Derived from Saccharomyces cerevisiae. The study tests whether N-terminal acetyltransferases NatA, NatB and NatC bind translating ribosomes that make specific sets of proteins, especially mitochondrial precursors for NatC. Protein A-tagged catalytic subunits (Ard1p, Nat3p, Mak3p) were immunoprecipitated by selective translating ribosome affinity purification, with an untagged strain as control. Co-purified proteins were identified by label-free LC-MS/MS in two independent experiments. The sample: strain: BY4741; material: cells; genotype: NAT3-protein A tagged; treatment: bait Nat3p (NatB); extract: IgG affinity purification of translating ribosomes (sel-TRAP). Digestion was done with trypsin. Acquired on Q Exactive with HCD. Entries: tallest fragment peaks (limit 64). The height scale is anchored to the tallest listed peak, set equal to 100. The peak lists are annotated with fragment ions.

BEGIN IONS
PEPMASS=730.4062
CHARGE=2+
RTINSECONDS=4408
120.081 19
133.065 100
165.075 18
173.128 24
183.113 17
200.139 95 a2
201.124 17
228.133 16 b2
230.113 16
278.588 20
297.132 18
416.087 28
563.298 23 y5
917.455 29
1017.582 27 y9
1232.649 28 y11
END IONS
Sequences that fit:
- NINTDILIGMLSR, probability 0.90
Modifications: none | Elemental formula: C62H110N18O20S | Calculated mass: 1458.7864 Da | Mass error: +7.8 ppm | Explained intensity: 38% | Source protein: Probable ATP-dependent RNA helicase DHR1 (ECM16, Q04217) | Location: 522-534 | Observed mass: 1458.798 Da | Stretches of unproven order: N1-I2, N3-T4, D5-I8, G9-R13